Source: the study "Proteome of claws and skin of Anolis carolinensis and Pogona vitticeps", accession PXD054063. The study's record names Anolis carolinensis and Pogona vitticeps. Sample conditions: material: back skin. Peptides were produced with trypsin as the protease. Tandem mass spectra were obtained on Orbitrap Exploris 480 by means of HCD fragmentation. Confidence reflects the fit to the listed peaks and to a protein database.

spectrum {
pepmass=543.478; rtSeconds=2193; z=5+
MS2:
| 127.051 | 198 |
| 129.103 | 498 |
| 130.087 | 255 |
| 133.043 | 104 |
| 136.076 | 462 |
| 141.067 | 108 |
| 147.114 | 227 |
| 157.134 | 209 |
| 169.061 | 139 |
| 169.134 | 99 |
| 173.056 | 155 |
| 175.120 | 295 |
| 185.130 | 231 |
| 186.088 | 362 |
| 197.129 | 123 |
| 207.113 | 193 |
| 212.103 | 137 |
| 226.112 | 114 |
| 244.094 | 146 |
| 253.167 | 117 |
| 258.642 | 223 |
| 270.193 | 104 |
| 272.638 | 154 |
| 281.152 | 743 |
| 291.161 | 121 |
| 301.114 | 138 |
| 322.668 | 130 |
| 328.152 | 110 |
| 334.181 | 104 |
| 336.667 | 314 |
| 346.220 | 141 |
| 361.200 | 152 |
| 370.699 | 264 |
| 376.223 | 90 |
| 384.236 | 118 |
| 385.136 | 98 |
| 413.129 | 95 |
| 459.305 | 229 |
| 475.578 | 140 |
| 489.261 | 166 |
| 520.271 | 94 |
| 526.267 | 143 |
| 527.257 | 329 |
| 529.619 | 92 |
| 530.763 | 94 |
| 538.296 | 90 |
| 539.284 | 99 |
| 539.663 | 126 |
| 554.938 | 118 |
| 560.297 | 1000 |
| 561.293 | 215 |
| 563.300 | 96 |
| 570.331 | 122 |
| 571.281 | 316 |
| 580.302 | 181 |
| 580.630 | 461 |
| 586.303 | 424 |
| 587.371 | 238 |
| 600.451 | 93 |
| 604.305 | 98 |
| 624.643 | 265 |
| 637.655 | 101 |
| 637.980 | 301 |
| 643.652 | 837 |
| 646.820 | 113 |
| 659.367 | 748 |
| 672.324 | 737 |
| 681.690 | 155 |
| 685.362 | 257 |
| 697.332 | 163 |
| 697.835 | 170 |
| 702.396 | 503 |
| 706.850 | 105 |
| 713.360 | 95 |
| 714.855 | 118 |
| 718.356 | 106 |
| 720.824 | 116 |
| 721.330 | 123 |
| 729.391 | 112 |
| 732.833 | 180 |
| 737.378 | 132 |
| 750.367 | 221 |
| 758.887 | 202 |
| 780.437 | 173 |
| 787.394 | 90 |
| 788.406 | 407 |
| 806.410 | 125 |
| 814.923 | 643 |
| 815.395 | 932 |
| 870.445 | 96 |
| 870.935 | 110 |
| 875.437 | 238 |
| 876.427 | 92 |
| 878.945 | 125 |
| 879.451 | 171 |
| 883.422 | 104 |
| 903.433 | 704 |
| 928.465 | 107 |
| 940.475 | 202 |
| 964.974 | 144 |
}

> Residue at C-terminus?
Residue: lysine (K).

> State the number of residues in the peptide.
24 residues long.

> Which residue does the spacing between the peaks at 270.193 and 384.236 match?
gap=114.043; residue=asparagine (N); residue mass=114.043

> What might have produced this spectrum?
IRNC(+57.02)QLGDQGNYRVVC(+57.02)GPHIASAK
Confidence in the match: very strong, 99%

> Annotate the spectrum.
815.395 → y22 3+
643.652 → y18 3+
672.324 → b5
814.923 → y15 2+
129.103 → y1-H2O
136.076 → Imm-Y
586.303 → y16 3+
336.667 → b5 2+
624.643 → y17 3+
130.087 → y1-NH3
147.114 → y1
561.293 → y11-NH3 2+
940.475 → y9
780.437 → y8
879.451 → y16 2+ M+1
272.638 → b4 2+
964.974 → y18 2+
301.114 → int(GDQ)
878.945 → y16 2+
806.410 → y15-NH3 2+
384.236 → b3
253.167 → b2-NH3
729.391 → y13 2+
328.152 → b5-NH3 2+
133.043 → Imm-C(cam)
270.193 → b2
870.445 → y16-NH3 2+
520.271 → y10 2+
376.223 → y4

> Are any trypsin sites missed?
2 skipped, after R2 and R13.

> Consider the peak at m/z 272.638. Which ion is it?
The identity of the m/z 272.638 peak is b4 2+: the first 4 residues (IRNC), charge 2+.

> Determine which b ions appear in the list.
b2, b3, b4 and b5.

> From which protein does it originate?
Titin (TTN, A0ABM5EUM0, Pogona vitticeps), residues 9908 to 9931.